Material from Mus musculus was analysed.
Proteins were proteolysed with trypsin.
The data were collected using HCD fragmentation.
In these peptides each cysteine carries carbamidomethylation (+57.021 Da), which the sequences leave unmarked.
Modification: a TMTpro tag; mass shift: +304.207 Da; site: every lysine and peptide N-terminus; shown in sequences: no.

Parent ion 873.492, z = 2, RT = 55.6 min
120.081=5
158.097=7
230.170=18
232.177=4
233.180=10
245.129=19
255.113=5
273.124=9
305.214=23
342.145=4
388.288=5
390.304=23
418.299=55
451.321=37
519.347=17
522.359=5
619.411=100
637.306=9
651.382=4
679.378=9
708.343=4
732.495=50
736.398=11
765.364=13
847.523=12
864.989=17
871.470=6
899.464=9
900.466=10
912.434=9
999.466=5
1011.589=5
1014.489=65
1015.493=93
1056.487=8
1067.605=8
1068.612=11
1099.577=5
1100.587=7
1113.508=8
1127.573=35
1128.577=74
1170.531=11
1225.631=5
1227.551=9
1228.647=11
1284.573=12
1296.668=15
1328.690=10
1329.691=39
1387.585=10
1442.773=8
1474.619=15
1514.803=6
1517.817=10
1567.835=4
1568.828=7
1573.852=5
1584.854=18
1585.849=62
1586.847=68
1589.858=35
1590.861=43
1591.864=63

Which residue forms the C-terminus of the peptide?
Lysine, symbol K.

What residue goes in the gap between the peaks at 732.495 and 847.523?
The match is aspartate (D): gap 115.028, residue mass 115.027.

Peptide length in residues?
10 residues.

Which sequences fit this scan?
ITCGYDLPAK
Estimated confidence: 99%
Close rivals: none found

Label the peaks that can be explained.
whole tag at 305.214; a1 at 390.304; b1 at 418.299; y1 at 451.321; b2 at 519.347; y2 at 522.359; y3 at 619.411; a3 at 651.382; b3 at 679.378; y4 at 732.495; b4 at 736.398; y5 at 847.523; a5 at 871.470; b5 at 899.464; b5 isotope at 900.466; b6 at 1014.489; y7 at 1067.605; a7 at 1099.577; b7 at 1127.573; y9 at 1328.690

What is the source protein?
ADP-ribose glycohydrolase MACROD2 (Macrod2, Q3UYG8), residues 130 to 139.